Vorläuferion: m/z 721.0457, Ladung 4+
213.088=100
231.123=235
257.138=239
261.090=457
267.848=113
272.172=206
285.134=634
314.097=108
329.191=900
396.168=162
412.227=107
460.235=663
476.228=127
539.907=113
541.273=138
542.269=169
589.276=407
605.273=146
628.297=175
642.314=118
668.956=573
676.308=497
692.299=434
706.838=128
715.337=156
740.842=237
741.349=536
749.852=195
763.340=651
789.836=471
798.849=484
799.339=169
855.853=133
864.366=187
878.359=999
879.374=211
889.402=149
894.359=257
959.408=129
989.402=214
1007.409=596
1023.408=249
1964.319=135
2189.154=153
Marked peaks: 272.172: y2 +PR, 329.191: y3 +G, 460.235: y4 +M, 589.276: y5 +E, 676.308: y6 +S, 763.340: y7 +S, 878.359: y8 +D, 1007.409: y9 +E, 894.359: y17 2+, 542.269: b4, 798.849: b15 2+, 864.366: b16 2+ +M, 989.402: y9-H2O, 642.314: b12-H3PO4 2+, 749.852: b15-H3PO4 2+, 789.836: b15-H2O 2+, 855.853: b16-NH3 2+, 257.138: HF-CO internal, 261.090: EM internal, 285.134: HF internal, 799.339: b15 2+ iso1, 879.374: y8 iso1
Proposed sequence: KHFES[+79.9663]TGRASAEGASMM[+15.9949]EDSSEMGPR 40%; else KHFESTGRAS[+79.9663]AEGASMM[+15.9949]EDSSEMGPR 30%; else KHFEST[+79.9663]GRASAEGASMM[+15.9949]EDSSEMGPR 15%; else KHFESTGRASAEGAS[+79.9663]MM[+15.9949]EDSSEMGPR 10%
Measured neutral mass: 2880.154 Da

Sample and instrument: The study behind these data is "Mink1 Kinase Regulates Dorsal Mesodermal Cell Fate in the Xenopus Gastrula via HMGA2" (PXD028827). Species of origin: Xenopus tropicalis. Sample details: material: whole embryo lysate, soluble fraction; genotype: mink1 crispant; treatment: Cas9 with mink1 sgRNA injection; time: stage 12. Tandem mass spectra were obtained on LTQ Orbitrap Elite.